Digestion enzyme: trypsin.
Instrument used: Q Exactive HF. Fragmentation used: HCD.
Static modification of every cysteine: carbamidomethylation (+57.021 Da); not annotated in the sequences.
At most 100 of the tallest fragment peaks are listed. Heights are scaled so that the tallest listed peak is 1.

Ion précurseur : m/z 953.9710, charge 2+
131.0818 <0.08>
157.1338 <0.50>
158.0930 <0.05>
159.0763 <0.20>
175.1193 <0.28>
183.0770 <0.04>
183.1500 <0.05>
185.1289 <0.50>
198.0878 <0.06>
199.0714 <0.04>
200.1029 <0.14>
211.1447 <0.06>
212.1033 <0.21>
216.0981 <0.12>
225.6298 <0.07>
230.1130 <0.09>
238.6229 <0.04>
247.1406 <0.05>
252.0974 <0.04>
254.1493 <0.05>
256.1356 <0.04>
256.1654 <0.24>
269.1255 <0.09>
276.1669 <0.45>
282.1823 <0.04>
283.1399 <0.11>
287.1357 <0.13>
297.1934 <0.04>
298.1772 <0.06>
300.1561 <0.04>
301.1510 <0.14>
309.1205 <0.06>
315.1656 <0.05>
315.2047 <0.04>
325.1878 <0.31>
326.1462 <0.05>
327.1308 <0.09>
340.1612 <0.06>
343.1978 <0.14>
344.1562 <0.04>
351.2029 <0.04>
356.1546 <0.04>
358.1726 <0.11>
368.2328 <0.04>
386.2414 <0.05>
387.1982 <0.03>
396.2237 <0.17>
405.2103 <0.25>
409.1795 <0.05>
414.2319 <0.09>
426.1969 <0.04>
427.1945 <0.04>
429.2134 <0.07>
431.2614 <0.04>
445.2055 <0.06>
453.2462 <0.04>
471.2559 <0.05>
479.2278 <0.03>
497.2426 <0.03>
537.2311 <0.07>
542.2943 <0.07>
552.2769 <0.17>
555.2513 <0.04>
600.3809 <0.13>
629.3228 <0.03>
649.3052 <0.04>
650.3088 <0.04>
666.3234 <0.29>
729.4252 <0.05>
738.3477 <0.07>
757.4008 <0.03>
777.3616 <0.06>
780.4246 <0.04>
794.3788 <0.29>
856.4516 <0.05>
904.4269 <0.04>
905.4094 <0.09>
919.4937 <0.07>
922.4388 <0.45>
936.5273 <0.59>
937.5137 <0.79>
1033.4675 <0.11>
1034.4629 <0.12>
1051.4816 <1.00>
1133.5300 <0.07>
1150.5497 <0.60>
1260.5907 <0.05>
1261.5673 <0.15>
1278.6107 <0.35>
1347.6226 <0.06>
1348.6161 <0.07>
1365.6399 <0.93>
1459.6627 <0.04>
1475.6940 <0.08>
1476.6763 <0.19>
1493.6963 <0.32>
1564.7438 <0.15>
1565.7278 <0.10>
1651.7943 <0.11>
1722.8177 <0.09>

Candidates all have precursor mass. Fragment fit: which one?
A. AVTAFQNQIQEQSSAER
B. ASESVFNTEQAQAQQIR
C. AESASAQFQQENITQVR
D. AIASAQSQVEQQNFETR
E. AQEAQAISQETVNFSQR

D
Number of matched b and y ions: 3 for A, 2 for B, 1 for C, 21 for D and 2 for E.

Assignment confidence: confident, 99%
Matched peaks: y1 (175.12) | y2 (276.17) | y3 (405.21) | y4 (552.28) | y5 (666.32) | y6 (794.38) | y7 (922.44) | y8 (1051.48) | y9 (1150.55) | y10 (1278.61) | y11 (1365.64) | y12 (1493.70) | y13 (1564.74) | y15 (1722.82) | b2 (185.13) | b3 (256.17) | b4 (343.20) | b5 (414.23) | b6 (542.29) | b7 (629.32) | b9 (856.45) | y1-NH3 (158.09) | y3-H2O (387.20) | y6-NH3 (777.36) | y7-H2O (904.43) | y7-NH3 (905.41) | y8-H2O (1033.47) | y8-NH3 (1034.46) | y9-NH3 (1133.53) | y10-H2O (1260.59) | y11-H2O (1347.62) | y11-NH3 (1348.62) | y12-H2O (1475.69) | y12-NH3 (1476.68) | y12-H2O^2 (738.35) | b4-H2O (325.19) | b5-H2O (396.22) | a2 (157.13) | a4 (315.20) | a5 (386.24) | int AS-CO (131.08) | int AS (159.08) | int QS-H2O (198.09) | int AQ (200.10) | int ASA-H2O (212.10) | int QS (216.10) | int ASA (230.11) | int SAQ-H2O (269.13) | int SAQ (287.14) | int SQV (315.17) | int QSQ-H2O (326.15) | int QSQ (344.16) | int ASAQ (358.17)